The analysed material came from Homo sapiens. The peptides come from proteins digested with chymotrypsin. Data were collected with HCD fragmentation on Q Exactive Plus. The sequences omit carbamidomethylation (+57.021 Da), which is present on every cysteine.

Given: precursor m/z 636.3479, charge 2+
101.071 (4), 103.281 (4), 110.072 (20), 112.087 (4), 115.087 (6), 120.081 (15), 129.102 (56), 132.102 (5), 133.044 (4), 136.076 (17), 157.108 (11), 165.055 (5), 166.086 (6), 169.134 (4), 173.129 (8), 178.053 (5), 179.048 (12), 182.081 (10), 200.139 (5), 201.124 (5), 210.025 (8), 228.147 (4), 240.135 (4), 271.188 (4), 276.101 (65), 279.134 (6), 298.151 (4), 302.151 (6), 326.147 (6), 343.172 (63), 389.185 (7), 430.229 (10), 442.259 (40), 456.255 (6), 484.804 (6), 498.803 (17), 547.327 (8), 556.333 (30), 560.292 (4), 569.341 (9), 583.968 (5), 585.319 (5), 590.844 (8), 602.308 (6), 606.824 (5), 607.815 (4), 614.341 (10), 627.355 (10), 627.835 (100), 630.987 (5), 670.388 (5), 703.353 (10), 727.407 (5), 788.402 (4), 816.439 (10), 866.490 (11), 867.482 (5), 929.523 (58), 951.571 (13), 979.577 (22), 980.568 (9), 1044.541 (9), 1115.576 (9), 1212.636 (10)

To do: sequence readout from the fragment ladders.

Neutral precursor mass: 1270.681 Da, from m/z 636.3479 at charge 2+.

y ladder from the C-terminus, baseline water + proton = 19.018:
y1 179.048: +160.030 = C(+57.02)
y2 276.101: +97.053 = P
y3 389.185: +113.084 = L/I
y5 602.308: +213.123 = possibly G + R, or N + V
y6 703.353: +101.045 = T
y7 816.439: +113.086 = L/I
y8 929.523: +113.084 = L/I
y9 1044.541: +115.018 = D
MH+ exceeds the last y ion by 227.15, corresponding to possibly A + R, or K + V

b ladder from the N-terminus, baseline proton = 1.007:
b2 228.147: +227.140 = possibly A + R, or L/I + N, or Q + V
b3 343.172: +115.025 = D
b4 456.255: +113.083 = L/I
b5 569.341: +113.086 = L/I
b6 670.388: +101.047 = T
b7 727.407: +57.019 = G

Joining the ladders at b 727.407 and y 389.185: 156.10 = R

These singly charged ions give only part of the sequence: [gap 227.140]DLLTGRLPC. Leu and Ile weigh the same, so both are written L.

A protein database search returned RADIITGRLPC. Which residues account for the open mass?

227.140: RA, 227.138 by calculation
Peptide mass: 1270.682 Da (calculated).

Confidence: 99%
Peak identities:
y(1) 179.048
y(2) 276.101
y(3) 389.185
y(5) 602.308
y(6) 703.353
y(7) 816.439
y(8) 929.523
y(9) 1044.541
b(2) 228.147
b(3) 343.172
b(4) 456.255
b(5) 569.341
b(6) 670.388
b(7) 727.407
b(8)^2 442.259
b(9)^2 498.803
b(10)^2 547.327
b(3)-17 326.147
b(8)-17 866.490
b(9)-17 979.577
p-17^2 627.835
imm(R-17) 112.087
imm(C(cam)) 133.044